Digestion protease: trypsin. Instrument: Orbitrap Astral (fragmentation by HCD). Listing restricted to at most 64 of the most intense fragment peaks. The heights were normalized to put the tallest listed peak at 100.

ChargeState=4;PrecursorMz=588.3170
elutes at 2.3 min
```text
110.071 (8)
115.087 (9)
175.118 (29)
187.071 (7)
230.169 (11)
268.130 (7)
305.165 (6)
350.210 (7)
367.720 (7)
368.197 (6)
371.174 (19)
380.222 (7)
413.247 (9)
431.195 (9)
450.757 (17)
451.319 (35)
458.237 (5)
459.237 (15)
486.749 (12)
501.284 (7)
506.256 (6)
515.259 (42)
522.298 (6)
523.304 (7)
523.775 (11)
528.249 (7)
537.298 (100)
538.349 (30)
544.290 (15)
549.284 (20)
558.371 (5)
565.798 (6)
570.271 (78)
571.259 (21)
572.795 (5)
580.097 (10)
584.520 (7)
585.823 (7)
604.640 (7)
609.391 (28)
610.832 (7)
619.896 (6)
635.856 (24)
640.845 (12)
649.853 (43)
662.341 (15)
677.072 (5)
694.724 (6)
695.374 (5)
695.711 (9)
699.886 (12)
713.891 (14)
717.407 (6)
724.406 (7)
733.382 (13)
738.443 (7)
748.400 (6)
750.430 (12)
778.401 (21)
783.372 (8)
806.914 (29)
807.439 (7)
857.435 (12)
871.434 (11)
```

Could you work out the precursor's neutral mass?
Take the m/z, subtract 1.00728, multiply what remains by 4, and you get 2349.239 Da.

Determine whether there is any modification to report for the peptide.
Affirmative: a TMTpro tag on the N-terminus and a TMTpro tag on K16.

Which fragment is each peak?
y1 +K[TMTpro] 451.319, y2 +S 538.349, y3 +A 609.391, b2 +[TMTpro]-ED 549.284, b7(2+) 537.298, b8(2+) +P 585.823, b9(2+) +Q 649.853, b10(2+) +Q 713.891, b11(2+) +E 778.401, b12(2+) +G 806.914, b13(2+) +E 871.434, b9-18(2+) 640.845

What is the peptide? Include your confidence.
[TMTpro]-EDLRPSAPQQEGEASK[TMTpro] (99%)